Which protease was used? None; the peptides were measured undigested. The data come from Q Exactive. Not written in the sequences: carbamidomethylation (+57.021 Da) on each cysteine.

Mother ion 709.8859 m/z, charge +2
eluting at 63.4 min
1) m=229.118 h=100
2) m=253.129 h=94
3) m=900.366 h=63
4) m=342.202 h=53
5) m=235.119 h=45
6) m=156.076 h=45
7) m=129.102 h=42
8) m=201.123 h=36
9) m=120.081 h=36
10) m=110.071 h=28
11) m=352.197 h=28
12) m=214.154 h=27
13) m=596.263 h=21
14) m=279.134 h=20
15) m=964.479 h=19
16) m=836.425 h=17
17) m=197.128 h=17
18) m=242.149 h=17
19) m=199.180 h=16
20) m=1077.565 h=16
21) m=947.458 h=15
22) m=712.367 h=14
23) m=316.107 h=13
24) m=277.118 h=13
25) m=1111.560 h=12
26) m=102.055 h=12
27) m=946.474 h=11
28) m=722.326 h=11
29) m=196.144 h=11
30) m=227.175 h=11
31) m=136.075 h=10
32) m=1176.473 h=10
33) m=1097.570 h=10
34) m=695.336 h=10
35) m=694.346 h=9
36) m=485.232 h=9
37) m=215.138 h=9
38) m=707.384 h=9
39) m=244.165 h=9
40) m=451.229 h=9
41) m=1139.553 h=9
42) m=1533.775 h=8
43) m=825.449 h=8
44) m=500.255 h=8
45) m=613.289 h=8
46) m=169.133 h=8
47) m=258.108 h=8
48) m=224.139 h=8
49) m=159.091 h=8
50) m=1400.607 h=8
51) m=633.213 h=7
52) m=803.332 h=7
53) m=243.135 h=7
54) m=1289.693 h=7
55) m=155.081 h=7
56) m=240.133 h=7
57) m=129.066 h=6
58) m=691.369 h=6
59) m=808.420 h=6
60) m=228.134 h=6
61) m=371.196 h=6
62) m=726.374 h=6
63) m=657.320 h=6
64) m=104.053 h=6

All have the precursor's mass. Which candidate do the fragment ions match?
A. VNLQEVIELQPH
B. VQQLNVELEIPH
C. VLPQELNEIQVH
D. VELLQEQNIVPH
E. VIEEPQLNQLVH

D

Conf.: 99%
Fragment assignments: b2+ = 229.118; y2+ = 253.129; b3+ = 342.202; y2-H2O+ = 235.119; y1+ = 156.076; a2+ = 201.123; immonium H = 110.071; y3+ = 352.197; internal LQ-CO = 214.154; y8+ = 964.479; y7+ = 836.425; internal VP = 197.128; internal LQ = 242.149; internal LL-CO = 199.180; y9+ = 1077.565; y8-NH3+ = 947.458; immonium E = 102.055; y8-H2O+ = 946.474; internal LL = 227.175; internal EQNI = 485.232; internal EL-CO = 215.138; y6+ = 707.384; internal VP-CO = 169.133; internal QE = 258.108; internal EL = 243.135; internal NI = 228.134